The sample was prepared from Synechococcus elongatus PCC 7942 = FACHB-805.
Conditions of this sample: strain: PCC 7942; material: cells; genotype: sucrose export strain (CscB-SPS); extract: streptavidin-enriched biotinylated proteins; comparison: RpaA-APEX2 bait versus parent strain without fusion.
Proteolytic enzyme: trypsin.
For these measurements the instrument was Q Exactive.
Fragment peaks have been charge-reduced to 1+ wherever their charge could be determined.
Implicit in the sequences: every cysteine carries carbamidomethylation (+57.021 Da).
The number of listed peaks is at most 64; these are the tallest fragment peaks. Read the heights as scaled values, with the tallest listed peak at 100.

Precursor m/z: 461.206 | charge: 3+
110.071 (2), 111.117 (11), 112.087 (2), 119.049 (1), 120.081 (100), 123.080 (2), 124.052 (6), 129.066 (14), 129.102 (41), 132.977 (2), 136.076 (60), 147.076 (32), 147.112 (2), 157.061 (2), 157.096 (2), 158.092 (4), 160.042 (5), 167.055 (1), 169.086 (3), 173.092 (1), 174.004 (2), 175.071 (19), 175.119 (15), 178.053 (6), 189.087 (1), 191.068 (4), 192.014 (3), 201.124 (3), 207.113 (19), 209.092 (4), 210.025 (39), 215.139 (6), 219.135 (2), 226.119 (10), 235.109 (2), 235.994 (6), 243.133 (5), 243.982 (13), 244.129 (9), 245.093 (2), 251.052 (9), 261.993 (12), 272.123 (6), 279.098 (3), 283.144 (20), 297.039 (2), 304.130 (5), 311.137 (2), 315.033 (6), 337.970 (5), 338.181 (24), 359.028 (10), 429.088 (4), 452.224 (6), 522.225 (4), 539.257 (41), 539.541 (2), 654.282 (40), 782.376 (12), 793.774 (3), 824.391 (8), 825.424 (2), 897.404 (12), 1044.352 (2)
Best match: SSFYDKN[+0.9840]SNYR
Probability correct: 99%
Next best: n/a
PTMs: deamidation on N7 | Backbone bonds with an ion: 8 of 10 | Species: Synechococcus elongatus | Measured neutral mass: 1380.596 Da | Stretches of unproven order: F3-Y4
Fragment annotation: imm(F) (120.08); imm(Y) (136.08); y4 (539.26); y5 (654.28); a2 (147.08); y2 (338.18); internal FY-CO (283.14); b2 (175.07); internal SF-CO (207.11); y1 (175.12); y6 (782.38); y7 (897.40); internal DK (244.13); y3 (452.22); b3-H2O (304.13); y1-NH3 (158.09); y4-NH3 (522.23); internal YD (279.10); internal SF (235.11); b2-H2O (157.06); internal FY (311.14); imm(R-NH3) (112.09)